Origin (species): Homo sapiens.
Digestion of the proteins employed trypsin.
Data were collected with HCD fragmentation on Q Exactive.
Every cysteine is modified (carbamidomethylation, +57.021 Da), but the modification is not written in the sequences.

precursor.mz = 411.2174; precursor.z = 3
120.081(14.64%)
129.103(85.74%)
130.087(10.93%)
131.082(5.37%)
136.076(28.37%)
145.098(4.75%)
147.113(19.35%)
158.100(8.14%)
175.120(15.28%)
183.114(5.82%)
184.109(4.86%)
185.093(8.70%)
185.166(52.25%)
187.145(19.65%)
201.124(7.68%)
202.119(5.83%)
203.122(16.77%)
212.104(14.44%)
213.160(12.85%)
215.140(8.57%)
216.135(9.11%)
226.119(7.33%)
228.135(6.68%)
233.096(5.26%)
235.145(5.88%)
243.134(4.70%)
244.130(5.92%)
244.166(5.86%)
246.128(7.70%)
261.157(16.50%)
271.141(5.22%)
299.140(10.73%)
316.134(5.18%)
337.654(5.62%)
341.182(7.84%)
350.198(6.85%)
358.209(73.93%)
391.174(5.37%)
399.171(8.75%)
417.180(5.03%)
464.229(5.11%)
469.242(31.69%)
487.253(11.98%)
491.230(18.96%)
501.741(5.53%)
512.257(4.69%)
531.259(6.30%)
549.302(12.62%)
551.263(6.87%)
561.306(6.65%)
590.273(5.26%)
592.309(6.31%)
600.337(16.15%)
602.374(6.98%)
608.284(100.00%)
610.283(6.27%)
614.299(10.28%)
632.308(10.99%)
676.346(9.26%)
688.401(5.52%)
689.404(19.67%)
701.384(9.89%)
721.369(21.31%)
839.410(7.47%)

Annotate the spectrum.
147.113 = y1, 261.157 = y2, 131.082 = y2++, 358.209 = y3, 487.253 = y4, 244.130 = y4++, 600.337 = y5, 701.384 = y6, 216.135 = b2, 531.259 = b5, 632.308 = b6, 129.103 = y1-H2O, 130.087 = y1-NH3, 341.182 = y3-NH3, 469.242 = y4-H2O, 614.299 = b6-H2O, 316.134 = internal PSM, 417.180 = internal PSMT

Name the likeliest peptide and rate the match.
SKPSMTLEPNK
Match probability: 99%

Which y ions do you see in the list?
y1, y2, y3, y4, y5 and y6.

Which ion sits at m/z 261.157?
m/z: 261.157 | Ion: y2 | Description: the last 2 residues (NK), charge 1+

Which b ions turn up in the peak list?
b2, b5 and b6.